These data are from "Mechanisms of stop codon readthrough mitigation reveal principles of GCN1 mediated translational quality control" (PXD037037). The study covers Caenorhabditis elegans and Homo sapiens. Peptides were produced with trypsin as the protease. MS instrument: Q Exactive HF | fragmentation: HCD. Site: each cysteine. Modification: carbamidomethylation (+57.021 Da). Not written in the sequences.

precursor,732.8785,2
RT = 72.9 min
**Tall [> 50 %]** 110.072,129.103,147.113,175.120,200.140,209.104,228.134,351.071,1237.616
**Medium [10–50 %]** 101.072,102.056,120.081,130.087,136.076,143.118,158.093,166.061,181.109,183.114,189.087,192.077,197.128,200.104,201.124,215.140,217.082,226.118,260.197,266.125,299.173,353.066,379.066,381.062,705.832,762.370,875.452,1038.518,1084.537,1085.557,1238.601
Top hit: NLAQYLSDEQRK
Reliability: 0.99
Theoretical neutral mass: 1463.7369 Da
Intensity explained: 40%
Bonds covered: 6 of 11
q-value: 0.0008
Identified fragments:
mz,ion
200.14,a2+
147.11,y1+
228.13,b2+
129.10,y1-H2O+
1237.62,y10+
101.07,Imm-Q
299.17,b3+
1038.52,y8+
762.37,y6+
130.09,y1-NH3+
136.08,Imm-Y
875.45,y7+
102.06,Imm-E